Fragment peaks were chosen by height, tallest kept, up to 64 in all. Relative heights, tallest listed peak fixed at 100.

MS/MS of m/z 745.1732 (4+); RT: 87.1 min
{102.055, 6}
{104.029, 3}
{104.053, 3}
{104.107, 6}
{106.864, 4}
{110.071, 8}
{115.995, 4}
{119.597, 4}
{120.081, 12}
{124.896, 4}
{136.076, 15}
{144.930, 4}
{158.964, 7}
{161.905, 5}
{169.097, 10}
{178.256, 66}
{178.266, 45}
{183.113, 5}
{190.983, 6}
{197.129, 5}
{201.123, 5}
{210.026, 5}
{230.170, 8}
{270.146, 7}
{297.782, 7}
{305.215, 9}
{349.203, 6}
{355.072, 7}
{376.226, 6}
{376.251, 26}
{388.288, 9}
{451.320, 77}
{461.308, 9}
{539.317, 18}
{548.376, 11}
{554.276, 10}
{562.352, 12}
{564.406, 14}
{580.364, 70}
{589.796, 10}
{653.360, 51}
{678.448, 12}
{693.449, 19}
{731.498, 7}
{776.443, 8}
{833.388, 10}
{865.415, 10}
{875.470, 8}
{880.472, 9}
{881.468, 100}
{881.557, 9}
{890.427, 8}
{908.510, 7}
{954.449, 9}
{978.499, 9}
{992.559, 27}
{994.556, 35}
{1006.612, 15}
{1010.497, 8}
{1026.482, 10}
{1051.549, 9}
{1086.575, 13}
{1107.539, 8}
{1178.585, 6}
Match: [+304.2071]-AYNIDIPATQQTTHIEALLEK[+304.2071]
Posterior probability: 0.90
Calculated monoisotopic mass: 2976.6417 Da | Share of listed intensity explained: 55% | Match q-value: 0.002 | Protein's organism: Mus musculus | Order not fixed by the main ion series: I4-D5, P7-A8, T9-I15, E16-A17
Fragment assignments:
451.320: y1+
580.364: y2+
693.449: y3+
1006.612: y6+
908.510: y13++
992.559: y15++
376.251: b1+
539.317: b2+
653.360: b3+
881.468: b5+
994.556: b6+
1086.575: b17++
562.352: y2-H2O+
169.097: int(PA)
270.146: int(PAT)
102.055: immonium E
110.071: immonium H
136.076: immonium Y
305.215: tag ion

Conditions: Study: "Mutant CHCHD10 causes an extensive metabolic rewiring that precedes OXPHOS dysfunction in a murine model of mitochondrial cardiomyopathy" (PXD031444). The biological source of the sample is Mus musculus. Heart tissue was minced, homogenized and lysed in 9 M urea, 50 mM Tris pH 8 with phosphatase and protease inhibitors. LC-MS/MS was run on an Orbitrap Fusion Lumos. The peptides result from digestion with trypsin. Setup: Orbitrap Fusion Lumos, HCD.